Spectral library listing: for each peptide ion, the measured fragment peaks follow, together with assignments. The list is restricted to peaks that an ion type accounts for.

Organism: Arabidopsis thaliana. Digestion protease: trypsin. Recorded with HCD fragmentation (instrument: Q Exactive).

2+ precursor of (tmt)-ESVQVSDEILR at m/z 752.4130
#1 Peak: 158.0916, Intensity: 10 y1-NH3
#2 Peak: 175.1185, Intensity: 81 y1
#3 Peak: 230.1701, Intensity: 73 whole tag
#4 Peak: 271.1769, Intensity: 23 y2-NH3
#5 Peak: 288.2018, Intensity: 10 y2
#6 Peak: 302.1354, Intensity: 7 internal VSD
#7 Peak: 331.2170, Intensity: 22 a1
#8 Peak: 332.1072, Intensity: 10 internal SDE
#9 Peak: 359.2135, Intensity: 45 b1
#10 Peak: 401.2859, Intensity: 28 y3
#11 Peak: 446.2438, Intensity: 39 b2
#12 Peak: 517.3143, Intensity: 15 a3
#13 Peak: 527.3036, Intensity: 6 b3-H2O
#14 Peak: 530.3277, Intensity: 100 y4
#15 Peak: 545.3148, Intensity: 38 b3
#16 Peak: 645.3646, Intensity: 16 y5
#17 Peak: 673.3677, Intensity: 72 b4
#18 Peak: 732.3885, Intensity: 23 y6
#19 Peak: 743.4075, Intensity: 45 p-H2O 2+
#20 Peak: 772.4414, Intensity: 44 b5
#21 Peak: 831.4644, Intensity: 23 y7
#22 Peak: 859.4706, Intensity: 14 b6
#23 Peak: 942.4946, Intensity: 10 y8-NH3
#24 Peak: 959.5062, Intensity: 29 y8
#25 Peak: 974.4952, Intensity: 91 b7
#26 Peak: 1058.5776, Intensity: 20 y9
#27 Peak: 1103.5392, Intensity: 81 b8
#28 Peak: 1145.6119, Intensity: 63 y10
#29 Peak: 1188.6277, Intensity: 6 a9
#30 Peak: 1216.6323, Intensity: 36 b9
#31 Peak: 1329.6904, Intensity: 28 b10
Assignment confidence: confident, 99%

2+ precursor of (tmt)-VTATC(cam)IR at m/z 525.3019
#1 Peak: 133.0429, Intensity: 31 immonium C(cam)
#2 Peak: 158.0924, Intensity: 18 y1-NH3
#3 Peak: 175.1188, Intensity: 100 y1
#4 Peak: 230.1699, Intensity: 85 whole tag
#5 Peak: 262.0852, Intensity: 5 internal TC(cam)
#6 Peak: 271.1763, Intensity: 17 y2-NH3
#7 Peak: 288.2029, Intensity: 9 y2
#8 Peak: 301.2437, Intensity: 34 a1
#9 Peak: 329.2381, Intensity: 37 b1
#10 Peak: 361.1824, Intensity: 6 y6 2+
#11 Peak: 430.2870, Intensity: 17 b2
#12 Peak: 431.2070, Intensity: 13 y3-NH3
#13 Peak: 448.2375, Intensity: 11 y3
#14 Peak: 501.3236, Intensity: 34 b3
#15 Peak: 516.2982, Intensity: 18 p-H2O 2+
#16 Peak: 532.2539, Intensity: 7 y4-NH3
#17 Peak: 549.2836, Intensity: 8 y4
#18 Peak: 574.3727, Intensity: 5 a4
#19 Peak: 584.3607, Intensity: 22 b4-H2O
#20 Peak: 602.3718, Intensity: 55 b4
#21 Peak: 620.3174, Intensity: 16 y5
#22 Peak: 704.3421, Intensity: 6 y6-NH3
#23 Peak: 721.3665, Intensity: 82 y6
#24 Peak: 734.4091, Intensity: 24 a5
#25 Peak: 744.3909, Intensity: 15 b5-H2O
#26 Peak: 762.4017, Intensity: 73 b5
Assignment confidence: confident, 99%

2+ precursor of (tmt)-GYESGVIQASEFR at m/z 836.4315
#1 Peak: 120.0795, Intensity: 13 immonium F
#2 Peak: 136.0744, Intensity: 11 immonium Y
#3 Peak: 158.0911, Intensity: 10 y1-NH3
#4 Peak: 175.1187, Intensity: 57 y1
#5 Peak: 230.1700, Intensity: 100 whole tag
#6 Peak: 259.1957, Intensity: 9 a1
#7 Peak: 287.1897, Intensity: 17 b1
#8 Peak: 305.1597, Intensity: 17 y2-NH3
#9 Peak: 322.1867, Intensity: 64 y2
#10 Peak: 422.2581, Intensity: 18 a2
#11 Peak: 450.2515, Intensity: 14 b2
#12 Peak: 551.2962, Intensity: 12 a3
#13 Peak: 579.2973, Intensity: 28 b3
#14 Peak: 723.3457, Intensity: 45 b5
#15 Peak: 737.3582, Intensity: 12 y6
#16 Peak: 794.4258, Intensity: 19 a6
#17 Peak: 804.4241, Intensity: 16 b6-H2O
#18 Peak: 822.4174, Intensity: 91 b6
#19 Peak: 827.4298, Intensity: 20 p-H2O 2+
#20 Peak: 850.4376, Intensity: 21 y7
#21 Peak: 935.5024, Intensity: 48 b7
#22 Peak: 949.5038, Intensity: 12 y8
#23 Peak: 1006.5319, Intensity: 19 y9
#24 Peak: 1063.5624, Intensity: 37 b8
#25 Peak: 1093.5699, Intensity: 32 y10
#26 Peak: 1134.6079, Intensity: 9 b9
#27 Peak: 1221.6355, Intensity: 13 b10
#28 Peak: 1222.6168, Intensity: 25 y11
#29 Peak: 1350.6600, Intensity: 20 b11
#30 Peak: 1385.6802, Intensity: 16 y12
#31 Peak: 1497.7133, Intensity: 20 b12
Assignment confidence: confident, 99%

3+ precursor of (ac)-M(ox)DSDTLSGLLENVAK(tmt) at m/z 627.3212
#1 Peak: 162.0578, Intensity: 5 a1
#2 Peak: 186.1234, Intensity: 5 internal NV-CO
#3 Peak: 190.0531, Intensity: 63 b1
#4 Peak: 203.0663, Intensity: 5 internal DS
#5 Peak: 214.1165, Intensity: 2 internal NV
#6 Peak: 215.1374, Intensity: 3 internal TL
#7 Peak: 217.0796, Intensity: 3 internal DT
#8 Peak: 226.0800, Intensity: 3 internal EN-H2O
#9 Peak: 230.1705, Intensity: 10 whole tag
#10 Peak: 241.0803, Intensity: 3 b2-CH4SO
#11 Peak: 243.1329, Intensity: 5 internal LE
#12 Peak: 244.0909, Intensity: 4 internal EN
#13 Peak: 258.1443, Intensity: 6 internal LSG
#14 Peak: 286.1022, Intensity: 2 internal SDT-H2O
#15 Peak: 300.0802, Intensity: 3 internal DSD-H2O
#16 Peak: 304.1108, Intensity: 3 internal SDT
#17 Peak: 305.0793, Intensity: 7 b2
#18 Peak: 318.0903, Intensity: 3 internal DSD
#19 Peak: 357.1756, Intensity: 4 internal LEN
#20 Peak: 376.2747, Intensity: 44 y1
#21 Peak: 392.1136, Intensity: 4 b3
#22 Peak: 419.1407, Intensity: 5 internal DSDT
#23 Peak: 447.3122, Intensity: 100 y2
#24 Peak: 546.3803, Intensity: 17 y3
#25 Peak: 590.1744, Intensity: 12 b5-H2O
#26 Peak: 608.1872, Intensity: 12 b5
#27 Peak: 643.4023, Intensity: 5 y4-NH3
#28 Peak: 660.4233, Intensity: 27 y4
#29 Peak: 703.2574, Intensity: 10 b6-H2O
#30 Peak: 721.2692, Intensity: 4 b6
#31 Peak: 771.4551, Intensity: 3 y5-H2O
#32 Peak: 772.4457, Intensity: 7 y5-NH3
#33 Peak: 847.3090, Intensity: 4 b8-H2O
#34 Peak: 885.5176, Intensity: 3 y6-NH3
#35 Peak: 902.5528, Intensity: 14 y6
#36 Peak: 1072.6473, Intensity: 6 y8
#37 Peak: 1159.6825, Intensity: 6 y9
Assignment confidence: confident, 99%

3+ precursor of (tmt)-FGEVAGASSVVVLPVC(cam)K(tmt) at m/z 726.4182
#1 Peak: 169.1333, Intensity: 6 internal PV-CO
#2 Peak: 171.1481, Intensity: 2 internal VV-CO
#3 Peak: 197.1287, Intensity: 3 internal PV
#4 Peak: 199.1445, Intensity: 3 internal VV
#5 Peak: 230.1694, Intensity: 10 whole tag
#6 Peak: 366.7168, Intensity: 11 y4 2+
#7 Peak: 376.2751, Intensity: 9 y1
#8 Peak: 423.2593, Intensity: 2 y5 2+
#9 Peak: 535.3064, Intensity: 1 a3
#10 Peak: 536.3065, Intensity: 25 y2
#11 Peak: 563.3008, Intensity: 5 b3
#12 Peak: 634.3763, Intensity: 1 a4
#13 Peak: 635.3737, Intensity: 9 y3
#14 Peak: 644.3621, Intensity: 1 b4-H2O
#15 Peak: 662.3697, Intensity: 9 b4
#16 Peak: 732.4267, Intensity: 100 y4
#17 Peak: 790.4296, Intensity: 24 b6
#18 Peak: 845.5118, Intensity: 17 y5
#19 Peak: 861.4682, Intensity: 12 b7
#20 Peak: 930.4872, Intensity: 4 b8-H2O
#21 Peak: 944.5797, Intensity: 11 y6
#22 Peak: 948.5003, Intensity: 6 b8
#23 Peak: 1017.5203, Intensity: 29 b9-H2O
#24 Peak: 1035.5292, Intensity: 13 b9
#25 Peak: 1043.6464, Intensity: 4 y7
#26 Peak: 1116.5883, Intensity: 5 b10-H2O
#27 Peak: 1134.5996, Intensity: 13 b10
#28 Peak: 1233.6641, Intensity: 10 b11
#29 Peak: 1332.7360, Intensity: 4 b12
Assignment confidence: confident, 99%

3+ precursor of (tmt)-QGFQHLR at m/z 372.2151
#1 Peak: 110.0714, Intensity: 2 immonium H
#2 Peak: 120.0810, Intensity: 92 immonium F
#3 Peak: 157.1074, Intensity: 2 y1-H2O
#4 Peak: 158.0927, Intensity: 9 y1-NH3
#5 Peak: 175.1192, Intensity: 60 y1
#6 Peak: 213.1351, Intensity: 17 y3 2+
#7 Peak: 223.1557, Intensity: 13 internal HL-CO
#8 Peak: 230.1705, Intensity: 30 whole tag
#9 Peak: 251.1507, Intensity: 14 internal HL
#10 Peak: 266.1252, Intensity: 3 internal QH
#11 Peak: 268.6513, Intensity: 7 y4-NH3 2+
#12 Peak: 271.1767, Intensity: 11 y2-NH3
#13 Peak: 288.2032, Intensity: 47 y2
#14 Peak: 330.2344, Intensity: 20 a1
#15 Peak: 358.2291, Intensity: 65 b1
#16 Peak: 379.2094, Intensity: 4 y6 2+
#17 Peak: 387.2561, Intensity: 11 a2
#18 Peak: 398.2242, Intensity: 9 b2-NH3
#19 Peak: 408.2362, Intensity: 7 y3-NH3
#20 Peak: 415.2506, Intensity: 100 b2
#21 Peak: 425.2623, Intensity: 32 y3
#22 Peak: 534.3251, Intensity: 23 a3
#23 Peak: 536.2957, Intensity: 22 y4-NH3
#24 Peak: 553.3224, Intensity: 8 y4
#25 Peak: 562.3202, Intensity: 15 b3
#26 Peak: 662.3857, Intensity: 3 a4
#27 Peak: 690.3787, Intensity: 4 b4
#28 Peak: 757.4127, Intensity: 3 y6
Assignment confidence: confident, 99%